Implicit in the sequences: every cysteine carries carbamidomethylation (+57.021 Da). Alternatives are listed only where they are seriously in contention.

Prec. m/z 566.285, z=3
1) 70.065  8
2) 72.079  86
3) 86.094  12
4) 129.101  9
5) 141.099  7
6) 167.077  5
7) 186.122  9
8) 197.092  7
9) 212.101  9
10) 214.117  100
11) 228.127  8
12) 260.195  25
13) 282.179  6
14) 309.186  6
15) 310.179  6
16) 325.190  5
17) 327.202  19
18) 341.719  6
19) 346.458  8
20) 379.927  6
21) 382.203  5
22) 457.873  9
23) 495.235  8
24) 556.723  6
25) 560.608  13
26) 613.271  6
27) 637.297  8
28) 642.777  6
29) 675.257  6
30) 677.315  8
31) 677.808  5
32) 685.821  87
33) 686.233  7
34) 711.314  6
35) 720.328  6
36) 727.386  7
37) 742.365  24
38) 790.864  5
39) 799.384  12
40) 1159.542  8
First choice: VNLPNSDMVGHTGDIK, probability 90%
Modifications: none
Monoisotopic mass: 1695.8250 Da
Intensity explained: 79%
Backbone bonds with an ion: 7 of 15
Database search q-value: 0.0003
Protein match: 2,3-bisphosphoglycerate-independent phosphoglycerate mutase (L484_022764, W9SCE4)
Protein positions: 424-439
Neutral mass: 1695.833 Da
Peak labels: 70.07 [immonium P], 72.08 [immonium V], 86.09 [immonium L/I], 129.10 [y1-18], 186.12 [a2], 197.09 [b2-17], 212.10 [int. PN], 214.12 [b2], 260.20 [y2], 310.18 [b3-17], 327.20 [b3], 560.61 [prec-17^3], 637.30 [y12^2], 677.32 [y13-17^2], 685.82 [y13^2], 727.39 [y7], 742.37 [y14^2], 790.86 [y15-17^2], 799.38 [y15^2], 1159.54 [y11]

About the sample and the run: Origin (species): Morus alba. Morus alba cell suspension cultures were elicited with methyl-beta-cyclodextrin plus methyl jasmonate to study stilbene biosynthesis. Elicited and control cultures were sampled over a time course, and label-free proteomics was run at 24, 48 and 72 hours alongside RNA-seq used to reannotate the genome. Conditions of this sample: material: suspension culture cells; extract: total protein, phenol extraction, tryptic digest; time: 24 h. Enzyme: trypsin. Setup: 6550 iFunnel Q-TOF LC/MS, CID.